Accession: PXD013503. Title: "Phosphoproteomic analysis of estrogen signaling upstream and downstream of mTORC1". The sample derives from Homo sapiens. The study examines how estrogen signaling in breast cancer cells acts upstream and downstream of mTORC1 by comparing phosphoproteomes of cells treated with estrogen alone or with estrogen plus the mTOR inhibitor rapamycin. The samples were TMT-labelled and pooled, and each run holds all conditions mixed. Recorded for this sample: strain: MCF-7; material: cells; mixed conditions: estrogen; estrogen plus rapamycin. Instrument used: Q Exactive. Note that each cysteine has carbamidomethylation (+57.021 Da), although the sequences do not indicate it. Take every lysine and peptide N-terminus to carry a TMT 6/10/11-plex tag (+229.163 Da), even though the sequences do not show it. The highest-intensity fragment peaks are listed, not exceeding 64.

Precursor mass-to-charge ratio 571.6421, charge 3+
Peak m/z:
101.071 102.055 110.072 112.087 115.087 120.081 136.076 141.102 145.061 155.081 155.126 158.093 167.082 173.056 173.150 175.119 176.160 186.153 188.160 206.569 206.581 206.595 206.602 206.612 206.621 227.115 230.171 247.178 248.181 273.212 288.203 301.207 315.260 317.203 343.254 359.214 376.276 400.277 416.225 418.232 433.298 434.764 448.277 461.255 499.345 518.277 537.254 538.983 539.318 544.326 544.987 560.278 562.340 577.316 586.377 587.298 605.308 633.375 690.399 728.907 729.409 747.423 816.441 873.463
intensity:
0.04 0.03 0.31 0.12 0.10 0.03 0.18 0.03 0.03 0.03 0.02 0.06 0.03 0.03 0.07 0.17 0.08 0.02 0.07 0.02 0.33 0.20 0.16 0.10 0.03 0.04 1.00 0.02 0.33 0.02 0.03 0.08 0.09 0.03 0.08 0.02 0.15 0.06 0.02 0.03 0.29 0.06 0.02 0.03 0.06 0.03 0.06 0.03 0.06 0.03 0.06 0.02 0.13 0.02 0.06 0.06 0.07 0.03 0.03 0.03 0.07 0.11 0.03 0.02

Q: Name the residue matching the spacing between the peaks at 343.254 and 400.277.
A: For a gap of 57.023, the match is glycine (G), with residue mass 57.021.

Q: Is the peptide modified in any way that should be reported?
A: Yes, it carries phosphorylation on S7.

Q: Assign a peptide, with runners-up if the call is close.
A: IGVSRGS(+79.97)GGAEGK, 0.95

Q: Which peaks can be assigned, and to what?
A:
376.276 → y1
433.298 → y2
562.340 → y3
633.375 → y4
690.399 → y5
747.423 → y6
343.254 → b1
400.277 → b2
499.345 → b3
586.377 → b4
544.326 → y3-H2O
729.409 → y6-H2O
816.441 → y7-H3PO4
873.463 → y8-H3PO4
434.764 → b7-H3PO4 2+
315.260 → a1
538.983 → precursor-H3PO4 3+
102.055 → immonium E
112.087 → immonium R-NH3
230.171 → cleaved tag

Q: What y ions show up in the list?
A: y1, y2, y3, y4, y5 and y6.

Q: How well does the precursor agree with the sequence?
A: Expected m/z 571.6414; deviation +1.2 ppm.

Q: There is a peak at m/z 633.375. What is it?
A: The peak at m/z 633.375 comes from y4, that is, the last 4 residues (AEGK), charge 1+.